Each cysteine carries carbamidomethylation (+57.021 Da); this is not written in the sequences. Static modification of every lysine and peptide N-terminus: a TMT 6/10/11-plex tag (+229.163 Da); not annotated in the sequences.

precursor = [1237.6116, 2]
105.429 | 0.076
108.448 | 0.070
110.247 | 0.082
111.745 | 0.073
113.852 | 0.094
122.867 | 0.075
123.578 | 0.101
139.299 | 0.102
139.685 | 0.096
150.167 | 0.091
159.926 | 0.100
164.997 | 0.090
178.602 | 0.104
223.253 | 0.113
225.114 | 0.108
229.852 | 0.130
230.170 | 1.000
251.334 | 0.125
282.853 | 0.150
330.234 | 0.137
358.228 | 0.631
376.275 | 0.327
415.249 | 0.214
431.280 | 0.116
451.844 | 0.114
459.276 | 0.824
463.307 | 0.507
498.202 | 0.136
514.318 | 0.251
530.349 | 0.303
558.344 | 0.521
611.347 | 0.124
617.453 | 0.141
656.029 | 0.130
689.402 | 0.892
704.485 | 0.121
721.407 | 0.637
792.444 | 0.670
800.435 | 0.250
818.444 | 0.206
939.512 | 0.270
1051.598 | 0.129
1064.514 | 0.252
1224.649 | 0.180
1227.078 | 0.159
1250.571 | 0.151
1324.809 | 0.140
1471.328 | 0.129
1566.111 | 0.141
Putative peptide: QTVYAFLGDGEMDEPESK [very high]
PTMs: only the fixed ones; Elemental formula: C103[13C]8H170N22[15N]2O37S; Bond coverage: 12 of 17; Measured neutral mass: 2473.209 Da
Fragment ions: tag ion = 230.170, a1 = 330.234, b1 = 358.228, y1 = 376.275, a2 = 431.280, b2 = 459.276, y2 = 463.307, a3 = 530.349, b3 = 558.344, y4 = 689.402, b4 = 721.407, b5 = 792.444, y5-18 = 800.435, y5 = 818.444, b6 = 939.512, y7 = 1064.514, b9 = 1224.649, y9 = 1250.571

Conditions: Proteolytic enzyme: trypsin. Acquisition instrument: Orbitrap Fusion Lumos.